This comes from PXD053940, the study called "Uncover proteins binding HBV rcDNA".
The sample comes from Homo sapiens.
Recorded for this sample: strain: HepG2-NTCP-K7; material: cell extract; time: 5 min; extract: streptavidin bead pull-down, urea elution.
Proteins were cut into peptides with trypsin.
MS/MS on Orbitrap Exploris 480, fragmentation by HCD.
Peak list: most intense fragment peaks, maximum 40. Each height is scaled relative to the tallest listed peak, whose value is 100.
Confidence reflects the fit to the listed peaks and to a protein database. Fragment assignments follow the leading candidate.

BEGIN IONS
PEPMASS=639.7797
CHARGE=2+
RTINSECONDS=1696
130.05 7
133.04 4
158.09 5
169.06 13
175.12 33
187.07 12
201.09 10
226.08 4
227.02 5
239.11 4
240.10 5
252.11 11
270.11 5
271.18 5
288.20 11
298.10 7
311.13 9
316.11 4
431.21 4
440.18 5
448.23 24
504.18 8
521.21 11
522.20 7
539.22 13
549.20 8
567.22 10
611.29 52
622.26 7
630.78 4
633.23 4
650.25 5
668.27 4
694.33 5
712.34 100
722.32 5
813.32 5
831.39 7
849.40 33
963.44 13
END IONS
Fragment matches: 133.04: imm(C(cam)); 158.09: y1-NH3; 169.06: b2-H2O; 175.12: y1; 187.07: b2; 239.11: int(HT); 252.11: int(NH); 271.18: y2-NH3; 288.20: y2; 298.10: b3-H2O; 316.11: b3; 431.21: y3-NH3; 448.23: y3; 539.22: a5; 549.20: b5-H2O; 567.22: b5; 611.29: y4; 630.78: precursor-H2O^2+; 650.25: b6-H2O; 668.27: b6; 694.33: y5-H2O; 712.34: y5; 813.32: b7-H2O; 831.39: y6-H2O; 849.40: y6; 963.44: y7
Proposed peptide: EGENHTYC[Carbamidomethyl]IR (confident)
Modifications: carbamidomethylation on C8 | Molecular formula: C52H79N17O19S | Calculated mass: 1277.5459 Da | Error: -0.8 ppm | Backbone bonds with an ion: 8 of 9 | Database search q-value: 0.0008 | Protein's organism: Homo sapiens